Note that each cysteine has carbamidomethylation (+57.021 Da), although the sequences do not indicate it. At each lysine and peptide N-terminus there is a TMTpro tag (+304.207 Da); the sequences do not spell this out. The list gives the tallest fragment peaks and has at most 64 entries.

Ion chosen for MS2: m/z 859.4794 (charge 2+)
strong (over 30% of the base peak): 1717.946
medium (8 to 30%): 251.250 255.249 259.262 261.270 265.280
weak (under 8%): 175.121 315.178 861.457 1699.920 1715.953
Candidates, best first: {"ALEGINNGITQAGR": "low"}
Precursor neutral mass: 1716.944 Da
Fragment matches: y1 +R 175.121, parent 1717.946

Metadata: Organism(s): Cricetulus griseus. Protease for the digest: trypsin. Source instrument: timsTOF Pro.